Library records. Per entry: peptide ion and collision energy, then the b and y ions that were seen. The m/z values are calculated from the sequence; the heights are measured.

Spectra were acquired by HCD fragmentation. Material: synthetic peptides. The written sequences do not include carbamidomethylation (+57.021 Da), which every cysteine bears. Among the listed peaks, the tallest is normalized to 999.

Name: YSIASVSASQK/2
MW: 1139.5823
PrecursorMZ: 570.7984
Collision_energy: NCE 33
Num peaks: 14
147.113 148 y1
251.103 431 b2
275.171 84 y2
362.203 199 y3
364.187 75 b3
433.241 103 y4
435.224 42 b4
445.751 18 y9^2+
520.273 381 y5
619.341 196 y6
706.373 723 y7
777.410 999 y8
890.494 334 y9
977.526 242 y10

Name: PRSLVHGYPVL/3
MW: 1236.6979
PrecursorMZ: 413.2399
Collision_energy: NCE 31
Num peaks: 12
132.102 222 y1
254.161 8 b2
341.193 8 b3
345.706 216 b6^2+
374.217 999 b7^2+
454.277 19 b4
455.748 370 b8^2+
504.275 52 b9^2+
553.346 132 b5
690.405 41 b6
747.426 84 b7
910.489 111 b8

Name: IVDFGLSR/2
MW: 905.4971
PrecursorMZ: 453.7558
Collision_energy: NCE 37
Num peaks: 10
175.119 213 y1
213.160 157 b2
262.151 55 y2
328.187 56 b3
375.235 53 y3
397.214 26 y7^2+
432.257 250 y4
579.325 961 y5
694.352 999 y6
793.420 298 y7

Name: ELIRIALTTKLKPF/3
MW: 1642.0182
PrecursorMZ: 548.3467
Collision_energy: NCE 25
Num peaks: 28
166.086 327 y1
243.134 138 b2
263.139 999 y2
316.710 143 y5^2+
348.724 111 b6^2+
367.234 387 y6^2+
391.234 75 y3
405.266 97 b7^2+
417.758 448 y7^2+
455.790 58 b8^2+
474.300 138 y8^2+
504.318 390 y4
509.818 48 y9^2+
570.361 94 b10^2+
625.403 46 b5
626.903 198 b11^2+
632.413 300 y5
690.951 774 b12^2+
696.440 379 b6
700.953 375 y12^2+
733.461 355 y6
739.477 53 b13^2+
757.495 69 y13^2+
809.524 432 b7
834.508 280 y7
910.572 209 b8
947.592 61 y8
1011.620 146 b9